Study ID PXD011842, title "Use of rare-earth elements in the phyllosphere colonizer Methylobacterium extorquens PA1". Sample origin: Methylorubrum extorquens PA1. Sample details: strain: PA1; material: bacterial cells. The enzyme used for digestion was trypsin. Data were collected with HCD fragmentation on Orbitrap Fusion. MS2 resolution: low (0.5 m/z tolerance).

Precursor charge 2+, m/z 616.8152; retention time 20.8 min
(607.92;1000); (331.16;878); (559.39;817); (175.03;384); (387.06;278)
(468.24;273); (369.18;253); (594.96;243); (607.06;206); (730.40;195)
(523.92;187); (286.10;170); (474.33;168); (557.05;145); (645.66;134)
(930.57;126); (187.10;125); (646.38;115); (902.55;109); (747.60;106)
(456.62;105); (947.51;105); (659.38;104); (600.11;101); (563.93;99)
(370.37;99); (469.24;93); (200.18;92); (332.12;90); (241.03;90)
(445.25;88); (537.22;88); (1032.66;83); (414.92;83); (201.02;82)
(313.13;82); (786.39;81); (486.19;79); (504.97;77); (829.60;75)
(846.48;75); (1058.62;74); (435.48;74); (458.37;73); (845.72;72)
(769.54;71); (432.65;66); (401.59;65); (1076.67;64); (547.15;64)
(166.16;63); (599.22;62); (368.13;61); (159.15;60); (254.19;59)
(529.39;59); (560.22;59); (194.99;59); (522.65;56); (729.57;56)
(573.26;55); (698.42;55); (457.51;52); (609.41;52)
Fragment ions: [(159.15, "a2"), (175.03, "y1"), (187.10, "b2"), (286.10, "b3"), (313.13, "y2-H2O"), (331.16, "y2"), (369.18, "b4-H2O"), (387.06, "b4"), (468.24, "b5-H2O"), (469.24, "b5-H2O isotope"), (474.33, "y8++"), (486.19, "b5"), (523.92, "y9++"), (547.15, "y4"), (559.39, "y10++"), (607.92, "precursor-H2O++"), (730.40, "y6-NH3"), (846.48, "y7"), (902.55, "b9"), (947.51, "y8"), (1058.62, "b10")]
Candidate: DAVTVAETDRR
Confidence: high, 99%
Chemical formula: C49H85N17O20
Explained intensity: 59%
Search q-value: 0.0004
Residues the ladder does not order: A6-E7, T8-D9